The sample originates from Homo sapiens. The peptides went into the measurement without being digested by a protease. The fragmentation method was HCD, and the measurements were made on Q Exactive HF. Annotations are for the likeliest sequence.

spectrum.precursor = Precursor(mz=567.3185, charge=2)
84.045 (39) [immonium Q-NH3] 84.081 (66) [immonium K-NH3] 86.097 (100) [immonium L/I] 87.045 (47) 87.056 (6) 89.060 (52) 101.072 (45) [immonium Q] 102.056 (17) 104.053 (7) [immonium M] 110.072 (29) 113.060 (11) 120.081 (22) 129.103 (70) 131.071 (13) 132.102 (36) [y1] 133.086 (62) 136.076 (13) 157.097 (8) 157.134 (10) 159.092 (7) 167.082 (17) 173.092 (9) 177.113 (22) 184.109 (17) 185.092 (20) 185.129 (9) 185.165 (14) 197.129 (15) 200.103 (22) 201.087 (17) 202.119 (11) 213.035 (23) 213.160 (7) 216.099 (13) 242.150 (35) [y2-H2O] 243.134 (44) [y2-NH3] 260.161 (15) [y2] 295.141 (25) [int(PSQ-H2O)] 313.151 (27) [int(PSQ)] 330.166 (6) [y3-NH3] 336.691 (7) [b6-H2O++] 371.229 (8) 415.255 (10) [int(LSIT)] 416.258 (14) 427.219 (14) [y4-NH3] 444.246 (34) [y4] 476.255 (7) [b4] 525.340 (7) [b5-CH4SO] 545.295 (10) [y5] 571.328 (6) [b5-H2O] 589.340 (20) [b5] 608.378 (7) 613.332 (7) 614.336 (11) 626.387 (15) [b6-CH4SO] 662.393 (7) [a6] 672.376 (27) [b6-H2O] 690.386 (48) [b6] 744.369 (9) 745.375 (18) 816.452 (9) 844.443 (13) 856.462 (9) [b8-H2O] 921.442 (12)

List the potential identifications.
KM(ox)LSITPSQL
Reliability: very strong
Alternatives: none found

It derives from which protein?
Protein NYNRIN (NYNRIN, Q9P2P1), residues 860 to 869.